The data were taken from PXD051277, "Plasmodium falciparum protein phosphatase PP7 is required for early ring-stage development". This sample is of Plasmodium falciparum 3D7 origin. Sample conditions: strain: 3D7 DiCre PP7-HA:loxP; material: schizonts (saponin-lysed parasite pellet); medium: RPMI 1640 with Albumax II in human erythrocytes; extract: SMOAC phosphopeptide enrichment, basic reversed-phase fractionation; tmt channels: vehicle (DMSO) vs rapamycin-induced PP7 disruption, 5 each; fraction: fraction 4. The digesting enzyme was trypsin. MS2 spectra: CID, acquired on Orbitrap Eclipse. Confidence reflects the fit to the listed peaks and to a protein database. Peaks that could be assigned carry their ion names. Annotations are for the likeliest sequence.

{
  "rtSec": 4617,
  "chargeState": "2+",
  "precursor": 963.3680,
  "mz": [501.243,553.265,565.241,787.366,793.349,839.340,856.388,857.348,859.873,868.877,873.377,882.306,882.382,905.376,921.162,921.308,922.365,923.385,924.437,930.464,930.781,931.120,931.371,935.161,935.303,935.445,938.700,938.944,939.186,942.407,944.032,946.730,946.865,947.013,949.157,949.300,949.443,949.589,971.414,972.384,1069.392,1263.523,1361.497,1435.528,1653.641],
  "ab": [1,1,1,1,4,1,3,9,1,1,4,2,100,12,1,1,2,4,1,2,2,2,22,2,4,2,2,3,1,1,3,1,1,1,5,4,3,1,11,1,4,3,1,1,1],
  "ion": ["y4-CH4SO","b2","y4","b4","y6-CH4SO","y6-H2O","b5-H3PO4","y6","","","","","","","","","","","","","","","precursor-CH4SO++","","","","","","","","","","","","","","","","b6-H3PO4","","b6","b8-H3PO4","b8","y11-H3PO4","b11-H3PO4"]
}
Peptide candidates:
  (+229.16)-YC(+57.02)SFS(+79.97)DYEM(+15.99)NER (98%)
Monoisotopic mass: 1924.7212 Da
Observed mass: 1924.721 Da
Order not fixed by the main ion series: Y1-C2, S3-F4, S5-D6, Y7-E8, M9-R12